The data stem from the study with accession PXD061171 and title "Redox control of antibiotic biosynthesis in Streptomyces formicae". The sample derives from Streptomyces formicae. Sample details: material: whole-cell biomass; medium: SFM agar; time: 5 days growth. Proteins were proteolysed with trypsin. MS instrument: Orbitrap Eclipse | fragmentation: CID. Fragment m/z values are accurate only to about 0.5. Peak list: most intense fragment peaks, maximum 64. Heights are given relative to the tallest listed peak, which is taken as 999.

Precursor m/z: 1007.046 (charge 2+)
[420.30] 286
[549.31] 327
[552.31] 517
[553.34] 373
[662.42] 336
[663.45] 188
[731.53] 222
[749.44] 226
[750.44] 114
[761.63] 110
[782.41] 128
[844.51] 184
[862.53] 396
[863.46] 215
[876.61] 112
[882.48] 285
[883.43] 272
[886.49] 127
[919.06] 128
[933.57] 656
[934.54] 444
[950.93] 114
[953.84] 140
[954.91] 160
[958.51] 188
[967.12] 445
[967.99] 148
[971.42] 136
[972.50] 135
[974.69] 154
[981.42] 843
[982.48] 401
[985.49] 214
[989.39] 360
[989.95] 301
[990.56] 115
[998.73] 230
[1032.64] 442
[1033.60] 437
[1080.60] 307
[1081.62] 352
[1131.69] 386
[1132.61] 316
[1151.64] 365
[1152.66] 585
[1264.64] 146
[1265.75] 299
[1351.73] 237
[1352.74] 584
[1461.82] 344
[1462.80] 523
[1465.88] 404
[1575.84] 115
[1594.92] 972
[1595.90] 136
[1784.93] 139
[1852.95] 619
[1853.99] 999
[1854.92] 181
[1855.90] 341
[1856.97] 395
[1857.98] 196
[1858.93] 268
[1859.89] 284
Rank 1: (tmtpro)-DELSLAVVTNDIYTR
Chance of being right: 0.99
Modifications: a TMTpro tag on the N-terminus | Chemical formula: C82[13C]7H146N20[15N]2O30 | Calculated monoisotopic mass: 2012.0751 Da | Intensity explained: 41% | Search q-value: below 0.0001 | Protein match: Urease accessory protein UreG (ureG, A0A291Q0X2) | Position in protein: 52-66 | Neutral mass: 2012.077 Da | Order not fixed by the main ion series: T9-D11, I12-R15
Matched peaks: 420.30 is b1 | 549.31 is b2 | 552.31 is y4 | 662.42 is b3 | 663.45 is b3 iso1 | 731.53 is b4-H2O | 749.44 is b4 | 750.44 is b4 iso1 | 844.51 is b5-H2O | 862.53 is b5 | 863.46 is b5 iso1 | 882.48 is y7 | 933.57 is b6 | 934.54 is b6 iso1 | 981.42 is y8 | 982.48 is y8 iso1 | 1032.64 is b7 | 1080.60 is y9 | 1131.69 is b8 | 1132.61 is b8 iso1 | 1151.64 is y10 | 1264.64 is y11 | 1351.73 is y12 | 1461.82 is b11 | 1575.84 is y14-H2O